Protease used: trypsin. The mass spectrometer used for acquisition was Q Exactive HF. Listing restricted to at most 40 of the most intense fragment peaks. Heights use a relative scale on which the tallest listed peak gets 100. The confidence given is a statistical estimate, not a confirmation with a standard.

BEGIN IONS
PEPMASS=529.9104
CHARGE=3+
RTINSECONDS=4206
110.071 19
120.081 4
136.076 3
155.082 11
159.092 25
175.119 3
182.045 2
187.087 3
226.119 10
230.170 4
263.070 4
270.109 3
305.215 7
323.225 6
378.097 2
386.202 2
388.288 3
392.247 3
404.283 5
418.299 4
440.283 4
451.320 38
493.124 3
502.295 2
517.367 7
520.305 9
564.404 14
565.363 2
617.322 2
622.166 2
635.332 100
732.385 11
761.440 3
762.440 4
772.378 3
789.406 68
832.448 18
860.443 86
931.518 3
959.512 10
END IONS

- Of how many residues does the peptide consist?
  Length: 10 residues.

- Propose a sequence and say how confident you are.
  DM[+15.9949]DDEESWIK[+304.2071] - 0.99

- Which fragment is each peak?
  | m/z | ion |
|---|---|
| 159.092 | W immonium |
| 263.070 | b2 |
| 305.215 | whole tag |
| 378.097 | b3 |
| 451.320 | y1 |
| 493.124 | b4 |
| 564.404 | y2 |
| 622.166 | b5 |

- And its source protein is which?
  Spectrin alpha chain, non-erythrocytic 1 (Sptan1, P16086), residues 1772 to 1781 (shared; other genes: 3).